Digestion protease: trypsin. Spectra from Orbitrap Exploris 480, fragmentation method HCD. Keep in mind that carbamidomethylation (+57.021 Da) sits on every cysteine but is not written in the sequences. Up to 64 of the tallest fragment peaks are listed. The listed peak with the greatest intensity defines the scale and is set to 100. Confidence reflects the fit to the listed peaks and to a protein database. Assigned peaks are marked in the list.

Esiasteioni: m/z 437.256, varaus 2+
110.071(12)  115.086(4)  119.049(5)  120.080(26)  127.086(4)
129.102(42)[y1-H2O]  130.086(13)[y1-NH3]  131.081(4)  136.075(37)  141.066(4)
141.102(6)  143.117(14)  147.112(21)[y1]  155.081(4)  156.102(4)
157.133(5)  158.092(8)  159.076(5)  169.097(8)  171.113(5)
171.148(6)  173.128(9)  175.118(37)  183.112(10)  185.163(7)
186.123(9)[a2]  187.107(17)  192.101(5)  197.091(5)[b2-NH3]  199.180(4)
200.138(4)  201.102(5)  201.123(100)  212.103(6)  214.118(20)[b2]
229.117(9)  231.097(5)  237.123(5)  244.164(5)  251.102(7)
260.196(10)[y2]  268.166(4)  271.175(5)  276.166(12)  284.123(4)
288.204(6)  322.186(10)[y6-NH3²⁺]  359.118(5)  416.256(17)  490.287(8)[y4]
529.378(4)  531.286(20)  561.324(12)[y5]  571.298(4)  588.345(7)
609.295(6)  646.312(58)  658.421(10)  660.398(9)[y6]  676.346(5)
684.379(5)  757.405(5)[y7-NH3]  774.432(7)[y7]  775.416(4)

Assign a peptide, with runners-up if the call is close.
VNVATELK
Chance of being right: 99%

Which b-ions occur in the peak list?
b2.